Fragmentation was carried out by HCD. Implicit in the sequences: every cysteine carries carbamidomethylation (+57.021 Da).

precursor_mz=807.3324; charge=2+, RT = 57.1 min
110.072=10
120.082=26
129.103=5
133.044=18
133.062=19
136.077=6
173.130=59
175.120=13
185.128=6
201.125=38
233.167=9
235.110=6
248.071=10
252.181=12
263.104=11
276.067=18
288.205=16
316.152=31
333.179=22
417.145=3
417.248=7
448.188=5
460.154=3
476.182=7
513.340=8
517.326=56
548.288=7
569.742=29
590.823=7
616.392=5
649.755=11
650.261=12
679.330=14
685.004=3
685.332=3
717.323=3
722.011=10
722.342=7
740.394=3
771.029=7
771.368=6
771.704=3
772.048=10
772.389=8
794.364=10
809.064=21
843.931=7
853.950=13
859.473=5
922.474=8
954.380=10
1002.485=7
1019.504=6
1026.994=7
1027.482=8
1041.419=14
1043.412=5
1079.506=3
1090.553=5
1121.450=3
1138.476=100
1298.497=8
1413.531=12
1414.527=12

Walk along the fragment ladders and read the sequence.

Neutral mass 1612.650 Da (precursor m/z 807.3324, 2+).

We read the y series from the C-terminus, starting from water plus a proton (19.018):
y1 175.120: +156.102 = R
y2 288.205: +113.085 = L/I
y3 417.248: +129.043 = E
y4 548.288: +131.040 = M
y5 679.330: +131.042 = M
y6 794.364: +115.034 = D
y7 954.380: +160.016 = C(+57.02)
y8 1041.419: +87.039 = S
y9 1138.476: +97.057 = P
y10 1298.497: +160.021 = C(+57.02)
y11 1413.531: +115.034 = D
The whole peptide (MH+) lies 200.13 above the last y ion, matching a gap (could be L/I + S, or T + V, in either order)

b series, reading in from the N-terminus, initial value a proton (1.007):
b2 201.125: +200.118 = a gap (could be L/I + S, or T + V, in either order)
b3 316.152: +115.027 = D
b4 476.182: +160.030 = C(+57.02)

The steps fix [200.118]DCPSCDMMELR, where a mass stands for residues that they leave open. L is written for L/I.

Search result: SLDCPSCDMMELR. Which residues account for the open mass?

Gap 200.118 -> SL (200.116)
The whole peptide comes to 1612.635 Da, against 1612.650 measured.

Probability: 0.99
Marked peaks: [(133.044, "Imm-C(cam)"), (173.130, "a2"), (175.120, "y1"), (201.125, "b2"), (248.071, "int SC"), (276.067, "int DC"), (288.205, "y2"), (316.152, "b3"), (417.248, "y3"), (448.188, "a4"), (460.154, "int DCPS"), (476.182, "b4"), (548.288, "y4"), (569.742, "y9²⁺"), (649.755, "y10²⁺"), (650.261, "y10²⁺+i"), (679.330, "y5"), (794.364, "y6"), (954.380, "y7"), (1041.419, "y8"), (1121.450, "y9-NH3"), (1138.476, "y9"), (1298.497, "y10"), (1413.531, "y11"), (1414.527, "y11+i")]